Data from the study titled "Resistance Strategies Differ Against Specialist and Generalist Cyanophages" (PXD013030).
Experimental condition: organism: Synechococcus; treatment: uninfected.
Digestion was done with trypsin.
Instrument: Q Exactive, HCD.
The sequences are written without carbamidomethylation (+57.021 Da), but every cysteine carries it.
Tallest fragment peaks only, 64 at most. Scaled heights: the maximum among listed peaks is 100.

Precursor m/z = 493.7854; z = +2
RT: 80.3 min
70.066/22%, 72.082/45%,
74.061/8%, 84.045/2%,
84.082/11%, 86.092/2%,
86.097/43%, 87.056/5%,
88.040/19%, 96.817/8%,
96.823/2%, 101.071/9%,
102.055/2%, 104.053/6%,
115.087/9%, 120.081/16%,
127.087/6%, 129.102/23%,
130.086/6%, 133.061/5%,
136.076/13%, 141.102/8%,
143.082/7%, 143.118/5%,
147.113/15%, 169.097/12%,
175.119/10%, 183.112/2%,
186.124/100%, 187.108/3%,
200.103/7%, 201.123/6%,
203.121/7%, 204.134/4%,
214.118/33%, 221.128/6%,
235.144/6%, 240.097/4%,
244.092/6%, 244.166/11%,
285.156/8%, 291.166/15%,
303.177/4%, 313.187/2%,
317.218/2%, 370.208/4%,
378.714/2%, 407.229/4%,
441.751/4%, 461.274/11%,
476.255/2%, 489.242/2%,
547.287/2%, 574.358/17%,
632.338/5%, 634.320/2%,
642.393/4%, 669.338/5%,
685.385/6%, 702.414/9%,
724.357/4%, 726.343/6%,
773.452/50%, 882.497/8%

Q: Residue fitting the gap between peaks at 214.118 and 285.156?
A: Between the peaks lies a gap of 71.038, matching alanine (A), for which the residue mass is 71.037.

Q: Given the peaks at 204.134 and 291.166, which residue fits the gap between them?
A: The residue matching the gap of 87.032 is serine (S), residue mass 87.032.

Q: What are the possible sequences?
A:
- NVAQLGISGK [0.99]

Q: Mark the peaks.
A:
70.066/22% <unassigned>, 72.082/45% <V immonium>,
74.061/8% <unassigned>, 84.045/2% <Q-NH3 immonium>,
84.082/11% <K-NH3 immonium>, 86.092/2% <unassigned>,
86.097/43% <L/I immonium>, 87.056/5% <a1>,
88.040/19% <unassigned>, 96.817/8% <unassigned>,
96.823/2% <unassigned>, 101.071/9% <Q immonium>,
102.055/2% <unassigned>, 104.053/6% <unassigned>,
115.087/9% <unassigned>, 120.081/16% <unassigned>,
127.087/6% <unassigned>, 129.102/23% <y1-H2O>,
130.086/6% <y1-NH3>, 133.061/5% <unassigned>,
136.076/13% <unassigned>, 141.102/8% <unassigned>,
143.082/7% <unassigned>, 143.118/5% <unassigned>,
147.113/15% <y1>, 169.097/12% <unassigned>,
175.119/10% <unassigned>, 183.112/2% <int IS-H2O>,
186.124/100% <a2>, 187.108/3% <y2-NH3>,
200.103/7% <int AQ>, 201.123/6% <int IS>,
203.121/7% <unassigned>, 204.134/4% <y2>,
214.118/33% <b2>, 221.128/6% <unassigned>,
235.144/6% <unassigned>, 240.097/4% <unassigned>,
244.092/6% <unassigned>, 244.166/11% <unassigned>,
285.156/8% <b3>, 291.166/15% <y3>,
303.177/4% <unassigned>, 313.187/2% <int AQL>,
317.218/2% <unassigned>, 370.208/4% <int AQLG>,
378.714/2% <y8-NH3++>, 407.229/4% <unassigned>,
441.751/4% <unassigned>, 461.274/11% <y5>,
476.255/2% <unassigned>, 489.242/2% <unassigned>,
547.287/2% <unassigned>, 574.358/17% <y6>,
632.338/5% <unassigned>, 634.320/2% <unassigned>,
642.393/4% <unassigned>, 669.338/5% <unassigned>,
685.385/6% <y7-NH3>, 702.414/9% <y7>,
724.357/4% <unassigned>, 726.343/6% <unassigned>,
773.452/50% <y8>, 882.497/8% <unassigned>